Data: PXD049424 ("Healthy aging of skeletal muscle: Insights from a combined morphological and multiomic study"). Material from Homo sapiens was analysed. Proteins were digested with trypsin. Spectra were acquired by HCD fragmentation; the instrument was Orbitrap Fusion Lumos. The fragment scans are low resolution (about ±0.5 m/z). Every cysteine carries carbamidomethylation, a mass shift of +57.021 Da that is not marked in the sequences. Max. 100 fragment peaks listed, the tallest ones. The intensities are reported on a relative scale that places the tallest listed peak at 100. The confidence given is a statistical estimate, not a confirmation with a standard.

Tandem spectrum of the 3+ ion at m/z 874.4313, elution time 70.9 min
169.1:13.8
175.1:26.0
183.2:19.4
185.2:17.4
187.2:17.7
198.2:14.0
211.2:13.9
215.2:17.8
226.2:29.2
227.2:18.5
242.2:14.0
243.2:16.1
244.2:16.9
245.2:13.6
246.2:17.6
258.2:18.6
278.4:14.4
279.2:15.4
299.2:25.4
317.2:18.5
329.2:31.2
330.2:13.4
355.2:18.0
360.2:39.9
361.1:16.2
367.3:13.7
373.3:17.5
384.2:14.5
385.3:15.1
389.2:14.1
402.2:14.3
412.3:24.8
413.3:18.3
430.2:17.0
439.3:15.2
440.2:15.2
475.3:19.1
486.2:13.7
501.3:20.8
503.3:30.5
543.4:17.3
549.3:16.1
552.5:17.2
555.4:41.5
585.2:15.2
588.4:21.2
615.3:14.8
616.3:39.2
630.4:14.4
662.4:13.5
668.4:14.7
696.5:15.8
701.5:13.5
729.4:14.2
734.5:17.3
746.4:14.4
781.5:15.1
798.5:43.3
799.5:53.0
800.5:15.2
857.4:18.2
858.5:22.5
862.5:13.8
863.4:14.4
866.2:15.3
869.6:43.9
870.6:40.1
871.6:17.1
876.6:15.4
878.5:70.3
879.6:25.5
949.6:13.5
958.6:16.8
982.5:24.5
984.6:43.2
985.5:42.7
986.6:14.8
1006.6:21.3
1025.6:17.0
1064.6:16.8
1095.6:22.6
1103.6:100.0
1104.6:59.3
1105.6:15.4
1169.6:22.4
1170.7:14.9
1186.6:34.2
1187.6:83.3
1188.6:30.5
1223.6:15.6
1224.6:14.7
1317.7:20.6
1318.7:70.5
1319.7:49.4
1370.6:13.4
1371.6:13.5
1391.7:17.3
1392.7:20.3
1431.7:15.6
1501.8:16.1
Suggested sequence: EPGPP[Oxidation]GLSHQ[Ammonia-loss]LMSGMPGAPLLPEGPR (prob. 0.25) / EP[Oxidation]GPPGLSHQ[Ammonia-loss]LMSGMPGAPLLPEGPR (prob. 0.15)
The site of the modification is ambiguous.
Measured neutral mass: 2620.272 Da
Annotation, taking the likeliest candidate: y11 1103.6 | y8 878.5 | y11 13C 1104.6 | b16-H2O 2+ or y24 3+ 799.5 | y5 555.4 | y3 329.2 | y1 175.1 | y8 13C 879.6 | y23 2+ 1169.6 | y10 1006.6 | y9 2+ 475.3 | y11 2+ 552.5 | y21 2+ 1064.6 | y4-H2O or y8 2+ 440.2 | y7 781.5 | y6 668.4 | y5 2+ 278.4 | b18-H2O 2+ 863.4 | y9 949.6